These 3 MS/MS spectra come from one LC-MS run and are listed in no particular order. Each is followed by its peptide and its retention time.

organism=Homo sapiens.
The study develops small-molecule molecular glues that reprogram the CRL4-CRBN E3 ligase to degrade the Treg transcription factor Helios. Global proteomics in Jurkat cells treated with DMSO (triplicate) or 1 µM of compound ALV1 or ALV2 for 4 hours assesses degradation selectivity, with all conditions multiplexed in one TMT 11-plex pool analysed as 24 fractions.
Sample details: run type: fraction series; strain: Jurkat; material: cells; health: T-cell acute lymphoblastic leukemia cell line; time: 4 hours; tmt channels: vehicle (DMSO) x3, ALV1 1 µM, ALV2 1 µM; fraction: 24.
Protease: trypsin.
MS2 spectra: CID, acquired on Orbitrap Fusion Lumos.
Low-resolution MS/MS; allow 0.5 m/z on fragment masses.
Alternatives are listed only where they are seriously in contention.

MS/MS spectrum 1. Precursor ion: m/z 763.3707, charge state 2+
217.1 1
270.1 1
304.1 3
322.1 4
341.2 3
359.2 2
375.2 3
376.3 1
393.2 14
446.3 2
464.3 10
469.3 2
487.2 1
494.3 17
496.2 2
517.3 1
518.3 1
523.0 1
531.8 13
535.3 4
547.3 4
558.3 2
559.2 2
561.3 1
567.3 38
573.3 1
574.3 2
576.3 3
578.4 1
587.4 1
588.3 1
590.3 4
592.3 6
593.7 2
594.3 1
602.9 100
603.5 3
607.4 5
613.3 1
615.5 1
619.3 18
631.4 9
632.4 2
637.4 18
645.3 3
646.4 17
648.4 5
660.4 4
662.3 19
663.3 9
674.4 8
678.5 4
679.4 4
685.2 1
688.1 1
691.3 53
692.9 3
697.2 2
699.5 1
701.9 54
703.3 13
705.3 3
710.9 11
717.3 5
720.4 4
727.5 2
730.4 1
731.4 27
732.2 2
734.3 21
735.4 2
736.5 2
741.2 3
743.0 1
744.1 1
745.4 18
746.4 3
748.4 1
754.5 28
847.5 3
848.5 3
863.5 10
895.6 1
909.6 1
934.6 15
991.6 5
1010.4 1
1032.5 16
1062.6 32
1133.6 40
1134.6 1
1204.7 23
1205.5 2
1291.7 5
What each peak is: 304.1 -> y3-H2O, 322.1 -> y3, 375.2 -> y4-H2O, 376.3 -> y4-H2O isotope, 393.2 -> y4 or b1, 446.3 -> y5-H2O, 464.3 -> y5, 494.3 -> b2, 535.3 -> y6, 592.3 -> y7, 645.3 -> y8-H2O, 660.4 -> b4-H2O, 663.3 -> y8, 678.5 -> b4, 754.5 -> parent-H2O++, 848.5 -> y10, 863.5 -> b6, 934.6 -> b7, 991.6 -> b8, 1032.5 -> y12, 1062.6 -> b9, 1133.6 -> y13, 1134.6 -> y13 isotope, 1204.7 -> b11, 1205.5 -> b11 isotope, 1291.7 -> b12
Possible identities: {"[TMT6plex]-YTPSGQAGAAASES": "99%"}
tR = 27.4 min

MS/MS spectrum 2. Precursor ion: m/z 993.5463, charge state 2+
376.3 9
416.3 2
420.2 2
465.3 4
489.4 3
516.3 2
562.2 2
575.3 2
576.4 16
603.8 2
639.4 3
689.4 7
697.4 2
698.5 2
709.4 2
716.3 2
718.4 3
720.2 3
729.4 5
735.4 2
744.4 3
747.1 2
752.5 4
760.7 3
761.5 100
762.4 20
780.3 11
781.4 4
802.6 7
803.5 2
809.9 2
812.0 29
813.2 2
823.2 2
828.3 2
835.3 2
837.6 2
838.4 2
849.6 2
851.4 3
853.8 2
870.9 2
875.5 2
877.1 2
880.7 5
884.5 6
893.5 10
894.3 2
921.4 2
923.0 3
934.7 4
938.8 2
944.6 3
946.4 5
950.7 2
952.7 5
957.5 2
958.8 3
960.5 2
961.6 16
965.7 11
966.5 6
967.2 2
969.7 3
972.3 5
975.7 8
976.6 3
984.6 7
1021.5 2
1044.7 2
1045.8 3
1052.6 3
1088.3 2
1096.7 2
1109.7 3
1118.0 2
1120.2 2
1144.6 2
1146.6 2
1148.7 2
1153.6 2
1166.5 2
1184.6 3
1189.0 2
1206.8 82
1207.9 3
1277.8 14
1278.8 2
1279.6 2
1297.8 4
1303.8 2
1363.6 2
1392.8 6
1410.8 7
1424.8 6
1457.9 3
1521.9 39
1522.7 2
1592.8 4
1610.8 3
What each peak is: 376.3 -> y1, 465.3 -> b4, 489.4 -> y2, 576.4 -> y3, 639.4 -> y10++, 689.4 -> y4, 761.5 -> y12++, 780.3 -> b7, 781.4 -> b7 isotope, 802.6 -> y5, 803.5 -> y5 isotope, 812.0 -> y13++, 893.5 -> y14++, 965.7 -> y6, 966.5 -> y6 isotope, 984.6 -> parent-H2O++, 1021.5 -> b10, 1052.6 -> y7, 1109.7 -> y8, 1184.6 -> b11, 1206.8 -> y9, 1207.9 -> y9 isotope, 1277.8 -> y10, 1278.8 -> y10 isotope, 1279.6 -> b12-H2O, 1392.8 -> b13-H2O, 1410.8 -> b13, 1424.8 -> y11, 1521.9 -> y12, 1522.7 -> y12 isotope, 1592.8 -> b15-H2O, 1610.8 -> b15
Possible identities: {"VTYTPM[Oxidation]APGSYLISIK[TMT6plex]": "99%"}
tR = 158.6 min

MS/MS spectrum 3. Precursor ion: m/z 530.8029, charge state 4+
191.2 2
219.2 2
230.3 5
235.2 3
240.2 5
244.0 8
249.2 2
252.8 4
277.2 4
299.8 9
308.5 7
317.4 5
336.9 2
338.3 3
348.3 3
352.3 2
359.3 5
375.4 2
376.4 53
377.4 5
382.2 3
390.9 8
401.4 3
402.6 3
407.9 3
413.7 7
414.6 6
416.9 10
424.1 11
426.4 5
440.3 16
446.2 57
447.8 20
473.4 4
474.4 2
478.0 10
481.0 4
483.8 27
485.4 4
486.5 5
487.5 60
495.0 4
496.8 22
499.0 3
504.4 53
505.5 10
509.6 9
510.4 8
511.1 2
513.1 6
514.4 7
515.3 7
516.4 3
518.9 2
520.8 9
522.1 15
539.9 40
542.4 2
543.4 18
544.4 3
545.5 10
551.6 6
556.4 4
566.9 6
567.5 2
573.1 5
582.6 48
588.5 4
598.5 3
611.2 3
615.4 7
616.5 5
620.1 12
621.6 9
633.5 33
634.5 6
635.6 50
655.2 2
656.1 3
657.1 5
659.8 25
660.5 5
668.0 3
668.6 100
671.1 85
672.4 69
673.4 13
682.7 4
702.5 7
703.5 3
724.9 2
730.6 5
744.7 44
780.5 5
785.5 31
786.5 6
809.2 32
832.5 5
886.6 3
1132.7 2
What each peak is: 359.3 -> y1-NH3, 376.4 -> y1, 377.4 -> y1 isotope, 390.9 -> y4++, 424.1 -> b9+++, 446.2 -> y9+++, 447.8 -> b10+++, 483.8 -> y10+++, 496.8 -> b11+++, 504.4 -> y2, 505.5 -> y2 isotope, 539.9 -> b12+++, 543.4 -> b3, 544.4 -> b3 isotope, 551.6 -> y7++, 566.9 -> b8++, 582.6 -> b13+++, 615.4 -> y3-H2O, 620.1 -> y8++, 633.5 -> y3, 634.5 -> y3 isotope, 635.6 -> b9++, 668.6 -> y9++, 671.1 -> b10++, 672.4 -> b4, 673.4 -> b4 isotope, 744.7 -> b11++, 785.5 -> b5, 786.5 -> b5 isotope, 809.2 -> b12++, 1132.7 -> b8
Possible identities: {"[TMT6plex]-LAEELPHIHAFEQK[TMT6plex]": "99%"}
tR = 114.6 min